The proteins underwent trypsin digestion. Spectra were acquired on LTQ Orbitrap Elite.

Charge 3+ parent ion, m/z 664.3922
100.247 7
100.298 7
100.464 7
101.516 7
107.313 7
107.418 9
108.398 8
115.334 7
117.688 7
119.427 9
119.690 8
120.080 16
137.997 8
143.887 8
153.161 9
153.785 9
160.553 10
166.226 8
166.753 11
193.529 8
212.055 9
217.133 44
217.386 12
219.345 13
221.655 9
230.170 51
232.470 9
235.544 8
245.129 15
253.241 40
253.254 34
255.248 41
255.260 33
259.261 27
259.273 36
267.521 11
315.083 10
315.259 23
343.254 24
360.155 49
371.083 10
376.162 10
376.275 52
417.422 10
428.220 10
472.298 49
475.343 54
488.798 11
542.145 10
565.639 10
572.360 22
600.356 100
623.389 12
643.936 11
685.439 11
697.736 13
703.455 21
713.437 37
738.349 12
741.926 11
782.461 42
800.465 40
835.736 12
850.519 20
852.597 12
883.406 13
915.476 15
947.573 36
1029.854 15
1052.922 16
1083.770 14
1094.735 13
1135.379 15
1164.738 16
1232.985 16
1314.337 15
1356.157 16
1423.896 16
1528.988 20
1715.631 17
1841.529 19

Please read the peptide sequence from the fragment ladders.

Neutral precursor mass: 1990.155 Da, from m/z 664.3922 at charge 3+.

From a start of water plus a proton (19.018), the y ions read from the C-terminal end:
y1 376.275: +357.257 = K(+229.16)
y2 475.343: +99.068 = V
y4 703.455: +228.112 = maybe D + L/I, or E + V, or M + P; order not shown
y5 850.519: +147.064 = F
y6 947.573: +97.054 = P
Taking the last y ion from MH+ leaves 1043.59 = an unresolved gap

In the b series, reading runs from the N-terminus and begins at a proton (1.007):
b1 343.254: +342.247 = L/I with the terminal +229.16
b2 472.298: +129.044 = E
b3 600.356: +128.058 = Q
b4 713.437: +113.081 = L/I
b5 800.465: +87.028 = S

From b 800.465, y 947.573 and the neutral mass: 244.13 = maybe F + P, or L/I + M; order not shown

Combined: [+229.1629]-LEQLS[244.13]PF[228.112]VK[+229.1629]. These steps give only the mass of each gap. Mass does not tell L from I, so L stands for either.

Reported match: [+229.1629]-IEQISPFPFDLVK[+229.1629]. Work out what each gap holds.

- PF: calculated 244.121, observed 244.13
- DL: calculated 228.111, observed 228.112
Peptide mass: 1990.154 Da (calculated).

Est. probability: 0.99
Identified fragments:
120.080 → immonium F
230.170 → intact tag
315.259 → a1
343.254 → b1
360.155 → int. PFD
376.275 → y1
472.298 → b2
475.343 → y2
572.360 → a3
600.356 → b3
685.439 → y4-H2O
703.455 → y4
713.437 → b4
782.461 → b5-H2O
800.465 → b5
850.519 → y5
947.573 → y6